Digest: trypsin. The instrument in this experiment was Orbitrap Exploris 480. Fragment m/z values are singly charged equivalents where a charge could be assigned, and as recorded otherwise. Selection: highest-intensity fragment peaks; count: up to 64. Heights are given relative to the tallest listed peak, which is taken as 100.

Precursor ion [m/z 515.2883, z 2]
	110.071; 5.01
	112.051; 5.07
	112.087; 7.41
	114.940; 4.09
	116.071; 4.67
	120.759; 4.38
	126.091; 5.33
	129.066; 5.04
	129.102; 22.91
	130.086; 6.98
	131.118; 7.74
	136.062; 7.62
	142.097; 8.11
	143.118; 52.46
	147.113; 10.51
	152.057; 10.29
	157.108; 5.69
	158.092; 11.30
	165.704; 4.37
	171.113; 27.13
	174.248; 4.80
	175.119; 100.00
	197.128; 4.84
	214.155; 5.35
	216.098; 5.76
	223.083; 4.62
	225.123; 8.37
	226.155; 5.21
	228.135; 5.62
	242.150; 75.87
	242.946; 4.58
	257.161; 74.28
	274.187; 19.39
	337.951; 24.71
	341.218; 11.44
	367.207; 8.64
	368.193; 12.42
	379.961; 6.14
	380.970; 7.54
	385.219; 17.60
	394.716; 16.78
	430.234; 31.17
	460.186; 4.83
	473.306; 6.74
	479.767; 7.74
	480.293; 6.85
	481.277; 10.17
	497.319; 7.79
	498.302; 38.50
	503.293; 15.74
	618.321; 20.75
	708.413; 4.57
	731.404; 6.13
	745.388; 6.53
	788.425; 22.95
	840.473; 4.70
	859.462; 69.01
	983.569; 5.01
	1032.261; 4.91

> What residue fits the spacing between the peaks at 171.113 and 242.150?
A residue mass of 71.037, that of alanine (A), matches the observed gap of 71.037.

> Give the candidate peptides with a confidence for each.
* AVAGLDKAER, probability 99%

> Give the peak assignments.
Imm-R-NH3 112.09
internal AG 129.07
a2 143.12
y1-H2O 157.11
y1-NH3 158.09
b2 171.11
y1 175.12
a3 214.16
internal VAG 228.14
b3 242.15
internal VAGL 341.22
y7 2+ 394.72
y8 2+ 430.23
y9 2+ 479.77
y4 503.29
y5 618.32
y6 731.40
y7 788.43
y8 859.46

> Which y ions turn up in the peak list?
y1, y4, y5, y6, y7, y8 and y9.

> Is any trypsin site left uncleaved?
1, after K7.